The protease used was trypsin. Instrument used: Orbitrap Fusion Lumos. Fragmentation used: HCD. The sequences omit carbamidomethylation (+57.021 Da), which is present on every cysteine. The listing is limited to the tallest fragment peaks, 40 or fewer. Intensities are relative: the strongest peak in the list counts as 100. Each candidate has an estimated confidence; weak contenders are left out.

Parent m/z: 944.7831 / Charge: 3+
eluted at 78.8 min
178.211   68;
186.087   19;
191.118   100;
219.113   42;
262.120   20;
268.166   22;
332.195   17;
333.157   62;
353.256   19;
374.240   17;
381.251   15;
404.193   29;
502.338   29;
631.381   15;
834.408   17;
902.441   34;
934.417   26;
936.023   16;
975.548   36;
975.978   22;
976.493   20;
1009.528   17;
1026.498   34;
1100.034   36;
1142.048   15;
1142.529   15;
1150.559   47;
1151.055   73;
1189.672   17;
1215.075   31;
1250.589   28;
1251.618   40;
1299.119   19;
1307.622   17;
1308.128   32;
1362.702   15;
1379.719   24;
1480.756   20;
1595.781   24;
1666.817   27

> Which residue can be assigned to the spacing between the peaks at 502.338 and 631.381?
The gap is 129.043, which matches glutamate (E), residue mass 129.043.

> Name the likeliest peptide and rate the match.
AFNAETFTFHADMCTLSEKEKQVK
Posterior probability: 99%

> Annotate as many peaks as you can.
374.240: y3, 502.338: y4, 631.381: y5, 975.548: y8, 1189.672: y10, 1480.756: y12, 1595.781: y13, 1666.817: y14, 902.441: y15++, 975.978: y16++, 1026.498: y17++, 1100.034: y18++, 1150.559: y19++, 1215.075: y20++, 1250.589: y21++, 1307.622: y22++, 219.113: b2, 333.157: b3, 404.193: b4, 1142.048: y19-NH3++, 1299.119: y22-NH3++, 191.118: a2, 186.087: internal NA, 262.120: internal FN, 1151.055: y19++ M+1, 1308.128: y22++ M+1

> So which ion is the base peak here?
m/z 191.118: a2, the first 2 residues (AF), charge 1+, minus CO.